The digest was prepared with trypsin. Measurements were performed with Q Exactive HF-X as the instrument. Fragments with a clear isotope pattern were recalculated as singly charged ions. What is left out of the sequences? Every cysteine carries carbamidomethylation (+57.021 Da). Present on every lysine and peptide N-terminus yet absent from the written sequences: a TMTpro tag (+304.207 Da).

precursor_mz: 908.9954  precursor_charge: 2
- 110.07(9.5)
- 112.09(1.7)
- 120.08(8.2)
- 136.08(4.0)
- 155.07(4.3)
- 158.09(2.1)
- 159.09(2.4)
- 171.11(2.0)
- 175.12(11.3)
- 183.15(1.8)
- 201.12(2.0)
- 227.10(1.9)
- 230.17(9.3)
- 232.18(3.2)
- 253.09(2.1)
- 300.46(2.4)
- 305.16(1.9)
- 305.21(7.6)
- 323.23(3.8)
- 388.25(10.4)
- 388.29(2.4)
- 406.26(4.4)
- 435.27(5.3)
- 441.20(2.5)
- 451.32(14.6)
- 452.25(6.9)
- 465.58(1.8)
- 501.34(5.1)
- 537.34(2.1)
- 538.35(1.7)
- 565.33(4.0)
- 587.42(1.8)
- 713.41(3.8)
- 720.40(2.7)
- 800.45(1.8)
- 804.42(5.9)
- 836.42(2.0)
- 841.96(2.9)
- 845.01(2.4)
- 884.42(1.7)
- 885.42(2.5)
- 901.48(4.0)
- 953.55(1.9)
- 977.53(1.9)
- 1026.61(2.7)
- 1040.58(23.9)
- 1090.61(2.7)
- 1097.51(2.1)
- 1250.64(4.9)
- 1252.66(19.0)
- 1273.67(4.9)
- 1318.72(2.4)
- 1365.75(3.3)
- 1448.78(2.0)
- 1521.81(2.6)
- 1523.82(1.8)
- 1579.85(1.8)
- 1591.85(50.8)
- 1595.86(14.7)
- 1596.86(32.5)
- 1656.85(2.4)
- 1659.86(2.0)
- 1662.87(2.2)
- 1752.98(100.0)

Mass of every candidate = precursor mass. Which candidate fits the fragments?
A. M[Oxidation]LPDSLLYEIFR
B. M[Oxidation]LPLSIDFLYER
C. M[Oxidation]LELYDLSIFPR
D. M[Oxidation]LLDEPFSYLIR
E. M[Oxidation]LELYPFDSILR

Candidate A, M[Oxidation]LPDSLLYEIFR. Compare the matched b and y ions: 10 for A, 6 for B, 5 for C, 5 for D and 5 for E.

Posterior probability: 99%
Annotation: 1040.58 = y8; 1252.66 = y10; 175.12 = y1; 120.08 = imm. F; 305.21 = tag ion; 452.25 = b1; 435.27 = y3; 501.34 = b2-CH4SO; 565.33 = b2; 136.08 = imm. Y; 713.41 = b4-CH4SO; 1365.75 = y11; 1026.61 = b7-CH4SO; 1090.61 = b7; 1318.72 = b9-CH4SO; 158.09 = y1-NH3; 537.34 = a2; 953.55 = y7; 977.53 = b6; 305.16 = y2-NH3; 800.45 = b5-CH4SO; 112.09 = imm. R-NH3